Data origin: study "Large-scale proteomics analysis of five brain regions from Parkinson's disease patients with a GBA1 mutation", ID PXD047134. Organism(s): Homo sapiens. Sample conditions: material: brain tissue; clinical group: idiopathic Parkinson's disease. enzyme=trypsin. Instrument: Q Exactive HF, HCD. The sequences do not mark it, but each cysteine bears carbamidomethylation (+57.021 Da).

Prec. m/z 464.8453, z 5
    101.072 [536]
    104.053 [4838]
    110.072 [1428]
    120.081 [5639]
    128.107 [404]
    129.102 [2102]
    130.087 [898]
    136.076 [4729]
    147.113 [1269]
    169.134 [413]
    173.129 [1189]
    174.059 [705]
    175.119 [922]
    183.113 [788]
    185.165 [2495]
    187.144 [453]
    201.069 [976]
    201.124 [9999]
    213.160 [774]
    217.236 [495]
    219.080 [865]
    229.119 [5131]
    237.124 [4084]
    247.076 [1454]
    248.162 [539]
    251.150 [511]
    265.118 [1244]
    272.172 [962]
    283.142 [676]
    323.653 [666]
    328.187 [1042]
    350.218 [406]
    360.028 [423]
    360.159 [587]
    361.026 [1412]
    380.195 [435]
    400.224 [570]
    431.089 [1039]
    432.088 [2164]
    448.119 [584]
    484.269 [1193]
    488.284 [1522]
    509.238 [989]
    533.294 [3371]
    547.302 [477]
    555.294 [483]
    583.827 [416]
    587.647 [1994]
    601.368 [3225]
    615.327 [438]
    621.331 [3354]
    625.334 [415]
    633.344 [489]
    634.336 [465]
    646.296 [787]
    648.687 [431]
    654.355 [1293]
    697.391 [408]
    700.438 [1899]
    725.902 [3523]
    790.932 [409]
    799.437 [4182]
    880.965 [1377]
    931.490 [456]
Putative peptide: MDLVTYFGKRPPGVLHCTTK
Match probability: 99%
Modifications: only the fixed ones
Calculated monoisotopic mass: 2319.1868 Da
Precursor mass error: +1.4 ppm
Matched intensity: 77%
Bond coverage: 14 of 19
Protein's organism: Homo sapiens
Annotated peaks: 147.113 y1 | 248.162 y2 | 509.238 y4 | 646.296 y5 | 323.653 y5^2+ | 380.195 y6^2+ | 555.294 y10^2+ | 633.344 y11^2+ | 697.391 y12^2+ | 725.902 y13^2+ | 484.269 y13^3+ | 799.437 y14^2+ | 533.294 y14^3+ | 880.965 y15^2+ | 587.647 y15^3+ | 931.490 y16^2+ | 621.331 y16^3+ | 654.355 y17^3+ | 247.076 b2 | 360.159 b3 | 129.102 y1-18 | 130.087 y1-17 | 219.080 a2 | 173.129 int VT-28 | 183.113 int VT-18 | 185.165 int LV-28 | 201.124 int VT | 213.160 int LV | 229.119 int DL | 237.124 int TY-28 | 251.150 int LH | 265.118 int TY | 328.187 int DLV | 350.218 int VLH | 104.053 Imm-M | 110.072 Imm-H | 120.081 Imm-F | 136.076 Imm-Y